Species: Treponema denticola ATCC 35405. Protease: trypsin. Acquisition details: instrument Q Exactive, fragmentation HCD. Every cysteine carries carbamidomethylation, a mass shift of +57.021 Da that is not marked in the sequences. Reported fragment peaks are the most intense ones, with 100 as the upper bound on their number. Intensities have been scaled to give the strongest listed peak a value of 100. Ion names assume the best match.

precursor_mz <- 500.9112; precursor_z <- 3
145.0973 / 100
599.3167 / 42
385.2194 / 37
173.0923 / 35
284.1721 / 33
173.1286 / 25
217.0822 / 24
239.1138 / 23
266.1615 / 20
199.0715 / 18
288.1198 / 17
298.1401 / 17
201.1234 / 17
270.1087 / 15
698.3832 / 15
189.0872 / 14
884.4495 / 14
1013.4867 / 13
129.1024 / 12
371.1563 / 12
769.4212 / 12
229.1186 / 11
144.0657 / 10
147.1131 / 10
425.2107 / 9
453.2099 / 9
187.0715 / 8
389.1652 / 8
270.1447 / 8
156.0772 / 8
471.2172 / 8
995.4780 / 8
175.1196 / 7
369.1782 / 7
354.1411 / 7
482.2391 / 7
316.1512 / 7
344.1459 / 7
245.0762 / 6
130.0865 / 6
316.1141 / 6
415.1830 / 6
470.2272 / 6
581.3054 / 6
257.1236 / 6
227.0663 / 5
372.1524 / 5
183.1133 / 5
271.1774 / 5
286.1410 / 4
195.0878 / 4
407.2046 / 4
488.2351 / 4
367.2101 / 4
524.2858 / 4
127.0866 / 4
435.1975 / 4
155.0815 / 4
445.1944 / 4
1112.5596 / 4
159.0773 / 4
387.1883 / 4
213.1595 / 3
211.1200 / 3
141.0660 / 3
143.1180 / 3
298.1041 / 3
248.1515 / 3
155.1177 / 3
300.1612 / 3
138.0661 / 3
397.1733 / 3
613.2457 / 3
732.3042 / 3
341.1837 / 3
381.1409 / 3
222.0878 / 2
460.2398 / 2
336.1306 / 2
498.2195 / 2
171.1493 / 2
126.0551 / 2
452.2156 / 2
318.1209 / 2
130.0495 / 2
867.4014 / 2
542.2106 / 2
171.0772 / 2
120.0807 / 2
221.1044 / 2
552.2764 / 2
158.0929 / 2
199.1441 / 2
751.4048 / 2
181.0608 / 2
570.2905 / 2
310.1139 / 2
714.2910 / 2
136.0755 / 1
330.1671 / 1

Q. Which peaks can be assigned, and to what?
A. a2 145.0973, y5 599.3167, y3 385.2194, b2 173.0923, y2 284.1721, internal TV-CO 173.1286, internal DT 217.0822, internal TH 239.1138, y2-H2O 266.1615, internal DT-H2O 199.0715, b3 288.1198, internal DTV-H2O 298.1401, internal TV 201.1234, b3-H2O 270.1087, y6 698.3832, internal DT-CO 189.0872, y8 884.4495, y9 1013.4867, y1-H2O 129.1024, b4-H2O 371.1563, y7 769.4212, internal VE 229.1186, y1 147.1131, internal VDTH 453.2099, internal AD 187.0715, b4 389.1652, y9-H2O 995.4780, internal DTH 354.1411, y4-H2O 482.2391, internal DTV 316.1512, internal VED 344.1459, internal ED 245.0762, y1-NH3 130.0865, internal EDA 316.1141, internal VEDA 415.1830, b5-H2O 470.2272, y5-H2O 581.3054, internal ED-H2O 227.0663, internal TV-H2O 183.1133, internal DAV 286.1410, b5 488.2351, y3-H2O 367.2101, b2-H2O 155.0815, internal DTVE 445.1944, y10 1112.5596, internal AD-CO 159.0773, internal ADTV 387.1883, internal TH-CO 211.1200, internal EDA-H2O 298.1041, y5²⁺ 300.1612, b7 732.3042, y6-NH3²⁺ 341.1837, a5 460.2398, internal DTH-H2O 336.1306, internal VV-CO 171.1493, internal TH-H2O 221.1044, internal VV 199.1441, y7-H2O 751.4048, b7-H2O 714.2910, internal TVE 330.1671

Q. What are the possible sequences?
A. TADTVEDAVVDTHK (prob. 99%)